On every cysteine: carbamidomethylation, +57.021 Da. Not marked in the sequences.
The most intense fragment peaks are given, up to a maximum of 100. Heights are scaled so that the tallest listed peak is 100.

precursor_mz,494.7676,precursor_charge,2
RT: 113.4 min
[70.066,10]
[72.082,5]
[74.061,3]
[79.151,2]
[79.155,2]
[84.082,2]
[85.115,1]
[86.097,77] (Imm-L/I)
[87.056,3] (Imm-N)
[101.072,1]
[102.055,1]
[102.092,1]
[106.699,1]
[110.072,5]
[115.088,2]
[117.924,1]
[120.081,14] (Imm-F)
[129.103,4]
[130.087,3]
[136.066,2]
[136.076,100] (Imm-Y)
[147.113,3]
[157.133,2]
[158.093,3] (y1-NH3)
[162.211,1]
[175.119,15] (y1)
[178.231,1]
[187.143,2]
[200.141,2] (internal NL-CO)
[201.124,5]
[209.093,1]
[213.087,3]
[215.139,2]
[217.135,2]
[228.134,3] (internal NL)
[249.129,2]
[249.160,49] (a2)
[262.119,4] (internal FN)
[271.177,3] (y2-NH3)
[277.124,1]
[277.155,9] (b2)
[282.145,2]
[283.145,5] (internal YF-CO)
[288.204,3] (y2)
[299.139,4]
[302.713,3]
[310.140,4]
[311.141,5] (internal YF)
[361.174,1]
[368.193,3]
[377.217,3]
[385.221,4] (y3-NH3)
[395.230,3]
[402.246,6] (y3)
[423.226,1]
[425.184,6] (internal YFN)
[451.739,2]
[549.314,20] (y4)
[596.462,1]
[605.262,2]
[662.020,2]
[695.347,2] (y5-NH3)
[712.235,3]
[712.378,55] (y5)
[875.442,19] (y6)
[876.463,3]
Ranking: {"LYYFNLR": "confident"}
Chemical formula: C49H69N11O11 | Share of listed intensity explained: 79% | Bonds covered: 6 of 6 | Measured neutral mass: 987.521 Da

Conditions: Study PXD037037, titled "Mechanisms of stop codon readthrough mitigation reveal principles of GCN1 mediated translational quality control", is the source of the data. Organisms in this study: Caenorhabditis elegans and Homo sapiens. The digesting enzyme was trypsin. Fragmentation by HCD; spectra measured on Q Exactive HF.